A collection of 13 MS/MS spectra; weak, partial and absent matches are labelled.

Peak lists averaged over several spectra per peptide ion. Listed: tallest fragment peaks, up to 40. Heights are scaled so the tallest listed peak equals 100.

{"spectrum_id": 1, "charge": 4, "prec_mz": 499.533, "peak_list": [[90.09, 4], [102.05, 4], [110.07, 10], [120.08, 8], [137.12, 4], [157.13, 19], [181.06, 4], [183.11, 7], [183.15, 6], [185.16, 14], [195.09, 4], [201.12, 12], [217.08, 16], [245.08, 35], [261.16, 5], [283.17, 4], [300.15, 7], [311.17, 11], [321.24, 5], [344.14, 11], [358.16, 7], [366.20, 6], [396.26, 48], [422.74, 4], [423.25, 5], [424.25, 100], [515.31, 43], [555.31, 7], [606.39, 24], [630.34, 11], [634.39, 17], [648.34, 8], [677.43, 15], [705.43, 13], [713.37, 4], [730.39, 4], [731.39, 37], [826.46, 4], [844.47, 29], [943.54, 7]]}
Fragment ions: 311.17 = b3, 424.25 = b4, 261.16 = b5(2+), 634.39 = b6, 705.43 = b7, 283.17 = a3, 396.26 = a4, 606.39 = a6, 677.43 = a7, 300.15 = int. ALD, 344.14 = int. DEV, 358.16 = int. LDE, 102.05 = Imm-E, 110.07 = Imm-H
Shortlist:
1. R[+10.0083]GSLPIALDEVITDGHK[+8.0142]R	0.90
Monoisotopic mass: 1994.1028 Da; Order not fixed by the main ion series: R1-S3, L8-R18

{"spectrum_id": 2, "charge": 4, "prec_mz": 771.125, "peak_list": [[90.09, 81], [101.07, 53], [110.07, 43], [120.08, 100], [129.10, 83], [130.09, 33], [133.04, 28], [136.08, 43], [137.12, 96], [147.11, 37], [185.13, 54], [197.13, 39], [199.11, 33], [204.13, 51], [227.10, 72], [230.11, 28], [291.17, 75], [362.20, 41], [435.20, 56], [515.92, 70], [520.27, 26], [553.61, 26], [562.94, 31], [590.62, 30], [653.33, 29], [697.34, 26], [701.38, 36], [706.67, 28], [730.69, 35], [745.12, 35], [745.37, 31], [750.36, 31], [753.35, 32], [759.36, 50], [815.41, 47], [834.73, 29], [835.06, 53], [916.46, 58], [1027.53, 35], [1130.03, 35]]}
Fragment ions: 147.11 = y1, 204.13 = y2, 291.17 = y3, 362.20 = y4, 701.38 = y7, 435.20 = b3, 129.10 = y1-18, 130.09 = y1-17, 101.07 = Imm-Q, 136.08 = Imm-Y
Shortlist:
1. YRDERYPTQSPMPLT[+57.0215]VACAS[+57.0215]PELASGK	0.90
Monoisotopic mass: 3080.4696 Da; Order not fixed by the main ion series: Y1-D3, E4-S20, P21-L23

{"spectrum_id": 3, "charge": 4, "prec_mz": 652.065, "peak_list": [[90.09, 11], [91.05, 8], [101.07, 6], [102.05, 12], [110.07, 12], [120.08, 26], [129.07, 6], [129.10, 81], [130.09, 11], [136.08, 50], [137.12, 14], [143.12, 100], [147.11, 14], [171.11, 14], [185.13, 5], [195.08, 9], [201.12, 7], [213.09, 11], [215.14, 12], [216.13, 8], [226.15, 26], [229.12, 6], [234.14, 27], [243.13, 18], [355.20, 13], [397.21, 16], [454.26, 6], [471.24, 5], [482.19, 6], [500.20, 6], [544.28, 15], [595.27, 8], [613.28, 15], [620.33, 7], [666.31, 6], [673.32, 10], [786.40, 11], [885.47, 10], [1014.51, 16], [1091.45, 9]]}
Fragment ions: 147.11 = y1, 234.14 = y2, 397.21 = y3, 544.28 = y4, 673.32 = y5, 786.40 = y6, 885.47 = y7, 1014.51 = y8, 620.33 = y10(2+), 171.11 = b2, 129.10 = y1-18, 130.09 = y1-17, 216.13 = y2-18, 143.12 = a2, 201.12 = int. EV-28, 213.09 = int. DP, 215.14 = int. IE-28, 226.15 = int. PK, 229.12 = int. EV, 243.13 = int. IE, 355.20 = int. PKE, 454.26 = int. PKEV, 471.24 = int. EVIE, 102.05 = Imm-E, 120.08 = Imm-F, 136.08 = Imm-Y
Shortlist:
1. GLIEEM[+57.0215]ASAYEDPKEVIEFYSK	0.45
2. GLIEEMASAYED[+57.0215]PKEVIEFYSK	0.10
3. GLIEEMASAYE[+57.0215]DPKEVIEFYSK	0.10
4. GLIEE[+57.0215]MASAYEDPKEVIEFYSK	0.10
5. other	0.25

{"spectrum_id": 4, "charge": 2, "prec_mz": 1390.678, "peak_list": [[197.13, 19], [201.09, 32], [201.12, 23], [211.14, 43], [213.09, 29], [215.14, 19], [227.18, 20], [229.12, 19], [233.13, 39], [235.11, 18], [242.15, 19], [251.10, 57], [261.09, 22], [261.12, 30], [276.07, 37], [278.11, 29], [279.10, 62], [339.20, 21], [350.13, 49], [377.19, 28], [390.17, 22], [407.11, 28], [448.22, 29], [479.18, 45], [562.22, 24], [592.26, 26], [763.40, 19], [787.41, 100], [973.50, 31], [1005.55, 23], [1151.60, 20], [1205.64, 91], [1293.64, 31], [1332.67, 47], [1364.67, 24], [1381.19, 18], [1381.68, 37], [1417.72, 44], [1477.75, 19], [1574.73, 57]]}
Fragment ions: 1005.55 = y8, 1205.64 = y10, 1417.72 = y12, 1151.60 = y20(2+), 279.10 = b2, 350.13 = b3, 479.18 = b4, 592.26 = b5, 261.09 = b2-18, 251.10 = a2, 1381.68 = parent-18(2+)
Shortlist:
1. DYAELLESVADR[+0.9840]PDAEMLQTMLLR	0.85
2. other	0.15
Monoisotopic mass: 2779.3408 Da; Order not fixed by the main ion series: D1-Y2, L6-R12, P13-D14, A15-E16, M17-R24

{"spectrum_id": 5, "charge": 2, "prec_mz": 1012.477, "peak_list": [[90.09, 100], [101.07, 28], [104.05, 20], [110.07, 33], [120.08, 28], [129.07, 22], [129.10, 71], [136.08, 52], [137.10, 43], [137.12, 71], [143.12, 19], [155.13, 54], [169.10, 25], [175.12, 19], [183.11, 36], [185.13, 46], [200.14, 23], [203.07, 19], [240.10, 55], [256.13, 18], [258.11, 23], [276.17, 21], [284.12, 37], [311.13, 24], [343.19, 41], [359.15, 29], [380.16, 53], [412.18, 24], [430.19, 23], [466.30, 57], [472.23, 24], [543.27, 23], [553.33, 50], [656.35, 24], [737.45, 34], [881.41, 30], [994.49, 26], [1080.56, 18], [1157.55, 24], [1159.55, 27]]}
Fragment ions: 203.07 = b2, 359.15 = b4, 430.19 = b5, 129.10 = y1-18, 284.12 = b3-18, 412.18 = b5-18, 104.05 = Imm-M, 136.08 = Imm-Y
Shortlist:
1. DSVGAVVM[+57.0215]GPY[+57.0215]ADLAEGMK	0.50
2. DSVGAVVMGPY[+57.0215]ADLAEGM[+57.0215]K	0.05
3. other	0.45

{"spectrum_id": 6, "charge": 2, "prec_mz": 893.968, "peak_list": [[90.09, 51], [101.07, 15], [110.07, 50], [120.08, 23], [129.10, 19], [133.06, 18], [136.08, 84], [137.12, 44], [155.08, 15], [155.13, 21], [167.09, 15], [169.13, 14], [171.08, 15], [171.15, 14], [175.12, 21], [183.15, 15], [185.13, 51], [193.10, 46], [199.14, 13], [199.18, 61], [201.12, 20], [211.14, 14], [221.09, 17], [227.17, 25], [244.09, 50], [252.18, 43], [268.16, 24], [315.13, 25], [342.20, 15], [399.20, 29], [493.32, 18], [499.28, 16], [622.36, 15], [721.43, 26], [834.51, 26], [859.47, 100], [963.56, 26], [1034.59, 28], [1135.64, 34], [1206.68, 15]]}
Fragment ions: 252.18 = b2-18, 129.10 = a1, 101.07 = Imm-Q
Shortlist:
1. [+43.0058]-LIDQATAEIVETAK[+43.0058]R[+43.0058]	0.60
2. KEAQQSTLSVESPVQR	0.15
3. other	0.25

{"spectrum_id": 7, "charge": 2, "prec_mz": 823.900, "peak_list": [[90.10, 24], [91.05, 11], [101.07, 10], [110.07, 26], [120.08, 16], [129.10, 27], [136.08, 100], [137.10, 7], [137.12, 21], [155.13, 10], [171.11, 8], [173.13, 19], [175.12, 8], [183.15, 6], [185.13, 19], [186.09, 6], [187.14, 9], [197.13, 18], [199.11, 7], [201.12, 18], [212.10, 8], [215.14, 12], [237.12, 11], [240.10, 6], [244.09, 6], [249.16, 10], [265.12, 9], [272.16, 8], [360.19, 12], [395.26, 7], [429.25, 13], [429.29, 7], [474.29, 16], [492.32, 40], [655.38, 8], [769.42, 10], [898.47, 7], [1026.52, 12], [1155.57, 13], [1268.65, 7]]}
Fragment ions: 155.13 = y1, 201.12 = b2, 272.16 = b3, 137.12 = y1-18, 1155.57 = y12-18, 173.13 = a2, 120.08 = Imm-F
Shortlist:
1. TVAAMSDFAAGANIDGK[+8.0142]	0.60
2. other	0.40

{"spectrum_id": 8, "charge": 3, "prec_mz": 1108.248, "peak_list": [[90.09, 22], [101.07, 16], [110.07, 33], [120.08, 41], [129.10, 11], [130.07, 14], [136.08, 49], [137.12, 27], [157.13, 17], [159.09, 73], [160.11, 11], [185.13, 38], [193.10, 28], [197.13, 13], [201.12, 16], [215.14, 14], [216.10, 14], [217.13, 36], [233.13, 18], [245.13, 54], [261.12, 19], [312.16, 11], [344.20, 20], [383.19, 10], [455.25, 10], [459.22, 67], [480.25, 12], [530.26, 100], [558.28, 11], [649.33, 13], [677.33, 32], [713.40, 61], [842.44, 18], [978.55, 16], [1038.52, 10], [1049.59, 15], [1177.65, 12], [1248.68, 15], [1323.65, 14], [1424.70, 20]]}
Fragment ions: 713.40 = y6, 842.44 = y7, 978.55 = y8, 1049.59 = y9, 1177.65 = y10, 1248.68 = y11, 185.13 = b2, 157.13 = a2, 101.07 = Imm-Q, 110.07 = Imm-H, 120.08 = Imm-F, 159.09 = Imm-W
Shortlist:
1. ALLTNVHGLNLENWQEELAQAK[+8.0142]EPFNLGR[+10.0083]	0.90
Monoisotopic mass: 3321.7225 Da; Order not fixed by the main ion series: A1-L2, L3-L18, P24-R29

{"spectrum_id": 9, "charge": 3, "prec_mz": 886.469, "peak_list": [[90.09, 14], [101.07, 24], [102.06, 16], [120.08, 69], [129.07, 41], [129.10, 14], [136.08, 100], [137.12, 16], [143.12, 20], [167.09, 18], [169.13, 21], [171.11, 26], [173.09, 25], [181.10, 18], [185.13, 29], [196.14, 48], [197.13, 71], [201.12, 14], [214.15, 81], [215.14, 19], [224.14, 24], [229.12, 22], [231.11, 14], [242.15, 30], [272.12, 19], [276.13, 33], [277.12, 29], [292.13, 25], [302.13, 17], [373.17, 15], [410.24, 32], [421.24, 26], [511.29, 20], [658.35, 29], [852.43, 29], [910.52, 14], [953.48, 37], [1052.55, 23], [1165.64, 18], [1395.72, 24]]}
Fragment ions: 242.15 = b2, 224.14 = b2-18, 101.07 = a1, 214.15 = a2, 102.06 = Imm-E, 120.08 = Imm-F
Shortlist:
1. QILTAEAVEFLTELVTH[+57.0215]FTPQR[+57.0215]	0.35
2. QILTAE[+57.0215]AVEFLTELVTHFTPQR[+57.0215]	0.10
3. QILTAEAVEFLTE[+57.0215]LVTHFTPQR[+57.0215]	0.05
4. QILTAEAVE[+57.0215]FLTELVTHFTPQR[+57.0215]	0.05
5. other	0.45

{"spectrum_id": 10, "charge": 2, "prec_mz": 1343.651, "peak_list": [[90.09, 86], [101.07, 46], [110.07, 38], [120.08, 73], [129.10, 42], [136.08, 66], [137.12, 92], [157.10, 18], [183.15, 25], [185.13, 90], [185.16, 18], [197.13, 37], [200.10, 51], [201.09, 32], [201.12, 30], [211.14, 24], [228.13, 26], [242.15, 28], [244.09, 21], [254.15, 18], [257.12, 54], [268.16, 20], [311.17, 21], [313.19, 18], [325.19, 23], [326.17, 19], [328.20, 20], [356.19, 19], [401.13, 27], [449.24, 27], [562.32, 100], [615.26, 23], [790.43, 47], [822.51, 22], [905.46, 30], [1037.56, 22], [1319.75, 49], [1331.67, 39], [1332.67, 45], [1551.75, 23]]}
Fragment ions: 200.10 = b2, 257.12 = b3, 356.19 = b4, 1037.56 = b10-18, 328.20 = a4, 101.07 = Imm-Q, 136.08 = Imm-Y
Shortlist:
1. AQGVQLTAK[+44.9851]LGYPITDDLDIY[+44.9851]TR[+44.9851]	0.35
2. AQGVQLTAK[+44.9851]LGY[+44.9851]PITDDLDIYTR[+44.9851]	0.25
3. other	0.40

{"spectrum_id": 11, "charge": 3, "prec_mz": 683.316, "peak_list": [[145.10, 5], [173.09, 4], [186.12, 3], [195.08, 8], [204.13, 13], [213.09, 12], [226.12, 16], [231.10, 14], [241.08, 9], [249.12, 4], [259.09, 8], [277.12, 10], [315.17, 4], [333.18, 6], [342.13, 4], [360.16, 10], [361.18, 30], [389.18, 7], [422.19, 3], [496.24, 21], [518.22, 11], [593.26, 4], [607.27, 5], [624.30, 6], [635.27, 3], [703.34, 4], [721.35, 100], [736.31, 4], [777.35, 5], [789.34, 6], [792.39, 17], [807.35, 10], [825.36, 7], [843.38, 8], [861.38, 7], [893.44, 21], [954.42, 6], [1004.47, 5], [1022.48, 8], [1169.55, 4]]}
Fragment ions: 204.13 = y2, 333.18 = y3, 496.24 = y4, 624.30 = y5, 721.35 = y6, 361.18 = y6(2+), 792.39 = y7, 893.44 = y8, 1022.48 = y9, 1169.55 = y10, 259.09 = b2, 186.12 = y2-18, 315.17 = y3-18, 607.27 = y5-17, 703.34 = y6-18, 1004.47 = y9-18, 241.08 = b2-18, 342.13 = b3-18, 861.38 = b7-18, 231.10 = a2, 145.10 = int. TA-28, 173.09 = int. TA, 226.12 = int. PQ, 249.12 = int. FE-28, 277.12 = int. FE, 389.18 = int. PQY, 518.22 = int. PQYE
Shortlist:
1. EETGK[+162.0528]TAFETAPQYEGK	0.99
Monoisotopic mass: 2046.9270 Da; Order not fixed by the main ion series: T3-A7, G16-K17

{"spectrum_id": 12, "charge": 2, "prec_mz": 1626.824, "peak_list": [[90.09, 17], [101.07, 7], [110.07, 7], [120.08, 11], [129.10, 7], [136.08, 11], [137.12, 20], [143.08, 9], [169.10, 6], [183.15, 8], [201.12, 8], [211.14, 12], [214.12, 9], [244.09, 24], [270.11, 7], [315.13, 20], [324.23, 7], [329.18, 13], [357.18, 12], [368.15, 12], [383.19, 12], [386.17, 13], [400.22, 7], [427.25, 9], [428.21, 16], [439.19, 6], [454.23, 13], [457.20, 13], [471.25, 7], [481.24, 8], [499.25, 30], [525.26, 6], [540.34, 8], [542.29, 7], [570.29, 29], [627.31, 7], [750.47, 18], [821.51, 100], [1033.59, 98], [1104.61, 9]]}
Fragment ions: 244.09 = b3, 357.18 = b4, 428.21 = b5, 499.25 = b6, 570.29 = b7, 481.24 = b6-18, 101.07 = a2, 329.18 = a4, 400.22 = a5, 471.25 = a6, 542.29 = a7
Shortlist:
1. AGDIAAAIGLK[+57.0215]DVTT[+57.0215]GDTLC[+57.0215]DPDAPIILER[+57.0215]	0.25
2. AGDIAAAIGLKDVTT[+57.0215]GDTLC[+57.0215]DPDAPIILE[+57.0215]R[+57.0215]	0.05
3. AGDIAAAIGLKDVTT[+57.0215]GDTLC[+57.0215]DPD[+57.0215]APIILER[+57.0215]	0.05
4. AGDIAAAIGLKDVTT[+57.0215]GDTLC[+57.0215]D[+57.0215]PDAPIILER[+57.0215]	0.05
5. other	0.60

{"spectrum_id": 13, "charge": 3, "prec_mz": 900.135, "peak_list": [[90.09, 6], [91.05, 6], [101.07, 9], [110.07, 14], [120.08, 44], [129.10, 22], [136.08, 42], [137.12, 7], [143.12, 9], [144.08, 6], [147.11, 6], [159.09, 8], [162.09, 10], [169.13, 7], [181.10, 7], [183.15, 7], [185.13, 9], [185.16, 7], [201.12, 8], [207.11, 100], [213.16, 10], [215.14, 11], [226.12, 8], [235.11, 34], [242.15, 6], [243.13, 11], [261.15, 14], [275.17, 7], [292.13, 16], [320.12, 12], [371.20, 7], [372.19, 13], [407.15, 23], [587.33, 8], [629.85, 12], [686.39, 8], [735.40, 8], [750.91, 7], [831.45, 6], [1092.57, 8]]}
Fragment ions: 147.11 = y1, 261.15 = y2, 235.11 = b2, 292.13 = b3, 407.15 = b4, 129.10 = y1-18, 371.20 = y3-18, 372.19 = y3-17, 735.40 = y14-17(2+), 207.11 = a2, 185.13 = int. AL, 185.16 = int. LV-28, 201.12 = int. IS, 213.16 = int. LV, 215.14 = int. IE-28, 242.15 = int. LQ, 243.13 = int. IE, 320.12 = int. FGD, 101.07 = Imm-Q, 110.07 = Imm-H, 120.08 = Imm-F
Shortlist:
1. SFGDIPLVH[+42.0106]GM[+15.9949]PFISGIGIEALQNK	0.60
2. other	0.40

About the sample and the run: This one is from Escherichia coli. Fragmented using HCD.